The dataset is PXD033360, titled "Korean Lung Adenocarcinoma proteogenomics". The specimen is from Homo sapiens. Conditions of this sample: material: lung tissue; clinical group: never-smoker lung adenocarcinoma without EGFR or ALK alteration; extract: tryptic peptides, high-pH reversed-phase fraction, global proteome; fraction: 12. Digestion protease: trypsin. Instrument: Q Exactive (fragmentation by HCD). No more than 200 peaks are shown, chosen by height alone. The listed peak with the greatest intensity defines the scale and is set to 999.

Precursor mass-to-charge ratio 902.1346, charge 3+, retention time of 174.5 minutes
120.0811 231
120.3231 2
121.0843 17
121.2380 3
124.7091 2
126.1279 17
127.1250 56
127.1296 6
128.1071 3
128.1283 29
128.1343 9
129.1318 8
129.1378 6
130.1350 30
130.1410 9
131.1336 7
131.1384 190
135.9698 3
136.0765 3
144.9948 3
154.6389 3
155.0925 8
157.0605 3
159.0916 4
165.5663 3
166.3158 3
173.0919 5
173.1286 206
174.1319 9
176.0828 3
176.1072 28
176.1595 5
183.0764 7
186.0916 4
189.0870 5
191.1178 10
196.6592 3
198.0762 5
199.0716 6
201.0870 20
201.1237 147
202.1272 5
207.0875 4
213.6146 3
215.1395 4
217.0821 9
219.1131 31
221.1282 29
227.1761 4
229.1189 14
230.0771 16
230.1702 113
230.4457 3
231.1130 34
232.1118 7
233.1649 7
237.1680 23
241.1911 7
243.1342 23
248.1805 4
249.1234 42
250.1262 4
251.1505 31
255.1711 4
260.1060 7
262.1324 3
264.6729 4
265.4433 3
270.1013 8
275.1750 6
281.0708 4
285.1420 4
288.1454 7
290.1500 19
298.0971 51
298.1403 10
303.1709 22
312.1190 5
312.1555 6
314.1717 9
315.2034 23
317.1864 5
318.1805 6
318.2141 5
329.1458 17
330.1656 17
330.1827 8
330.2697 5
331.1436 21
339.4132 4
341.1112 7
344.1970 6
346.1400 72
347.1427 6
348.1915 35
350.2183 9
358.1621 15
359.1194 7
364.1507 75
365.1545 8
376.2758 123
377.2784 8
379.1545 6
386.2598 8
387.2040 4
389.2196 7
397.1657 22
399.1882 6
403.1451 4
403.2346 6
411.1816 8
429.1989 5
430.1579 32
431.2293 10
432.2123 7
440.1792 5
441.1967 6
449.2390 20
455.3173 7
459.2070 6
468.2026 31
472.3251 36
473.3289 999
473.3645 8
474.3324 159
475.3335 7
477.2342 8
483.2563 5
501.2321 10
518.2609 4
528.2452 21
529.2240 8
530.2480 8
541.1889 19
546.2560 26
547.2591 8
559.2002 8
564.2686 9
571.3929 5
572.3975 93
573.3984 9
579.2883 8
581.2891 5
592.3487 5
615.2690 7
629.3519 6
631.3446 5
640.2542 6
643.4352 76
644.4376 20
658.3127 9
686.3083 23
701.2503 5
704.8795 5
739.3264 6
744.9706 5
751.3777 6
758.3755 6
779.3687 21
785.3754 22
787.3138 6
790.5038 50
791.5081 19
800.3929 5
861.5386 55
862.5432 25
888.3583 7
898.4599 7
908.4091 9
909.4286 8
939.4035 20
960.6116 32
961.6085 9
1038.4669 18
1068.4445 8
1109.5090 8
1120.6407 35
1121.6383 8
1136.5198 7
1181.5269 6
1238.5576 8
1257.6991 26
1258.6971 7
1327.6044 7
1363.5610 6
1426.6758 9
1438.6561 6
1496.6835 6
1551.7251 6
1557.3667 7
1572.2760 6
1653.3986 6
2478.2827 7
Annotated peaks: y1 +K(+229.16) = 376.28 | y2 +P = 473.33 | y2 2+ = 237.17 | y3 +V = 572.40 | y4 +A = 643.44 | y5 +F = 790.50 | y6 +A = 861.54 | y7 +V = 960.61 | y8 +C(+57.02) = 1120.64 | y9 +H = 1257.70 | y9 2+ = 629.35 | b2 +SL = 201.12 | b3 +F = 348.19 | b4 +T = 449.24 | b5 +D = 564.27 | y2-H2O = 455.32 | b3-H2O = 330.18 | b4-H2O = 431.23 | b5-H2O = 546.26 | a2 = 173.13 | internal-EA-CO = 173.09 | internal-EA-H2O = 183.08 | internal-TD-CO = 189.09 | internal-AF-CO = 191.12 | internal-TD-H2O = 199.07 | internal-EA = 201.09 | internal-LE-CO = 215.14 | internal-TD = 217.08 | internal-AF = 219.11 | internal-FT-CO = 221.13 | internal-DL = 229.12 | internal-ND = 230.08 | internal-FT-H2O = 231.11 | internal-C(+57.02)V-CO = 232.11 | internal-LE = 243.13 | internal-FT = 249.12 | internal-LH = 251.15 | internal-C(+57.02)V = 260.11 | internal-HC(+57.02)-CO = 270.10 | internal-AFA = 290.15 | internal-HC(+57.02) = 298.10 | internal-TDL-H2O = 312.16 | internal-LEA = 314.17 | internal-VAF = 318.18 | internal-NDV = 329.15 | internal-TDL = 330.17 | internal-C(+57.02)VA = 331.14 | internal-END-H2O = 341.11 | internal-FTD-H2O = 346.14 | internal-VLH = 350.22 | internal-DLE = 358.16 | internal-END = 359.12 | internal-FTD = 364.15 | internal-VAFA = 389.22 | internal-HC(+57.02)V = 397.17 | internal-LHC(+57.02) = 411.18 | internal-DLEA = 429.20 | internal-AEND = 430.16 | internal-TDLE = 459.21 | internal-HC(+57.02)VA = 468.20 | internal-LFTD = 477.23 | imm. F = 120.08 | intact tag = 230.17 | reporter = 126.13 | reporter = 127.13 | reporter = 127.13 | reporter = 128.13 | reporter = 128.13 | reporter = 129.13 | reporter = 129.14 | reporter = 130.14 | reporter = 130.14 | reporter = 131.13 | reporter = 131.14 | imm. F isotope = 121.08 | a2 isotope = 174.13 | b2 isotope = 202.13 | internal-FT isotope = 250.13 | internal-FTD-H2O isotope = 347.14 | internal-FTD isotope = 365.15 | y1 isotope = 377.28 | y2 isotope = 474.33 | y2 2nd isotope = 475.33 | b5-H2O isotope = 547.26 | y3 isotope = 573.40 | y4 isotope = 644.44 | y5 isotope = 791.51 | y6 isotope = 862.54 | y7 isotope = 961.61 | y8 isotope = 1121.64 | y9 isotope = 1258.70
ID: SLFTDLEAENDVLHC(+57.02)VAFAVPK(+229.16)
Confidence: confident
Modified residues: carbamidomethylation on C15 and a TMT 6/10/11-plex tag on K22 | Chemical formula: C119[13C]4H191N28[15N]O37S | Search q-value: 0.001 | Neutral mass: 2703.382 Da | Order not fixed by the main ion series: S1-L2, L6-L13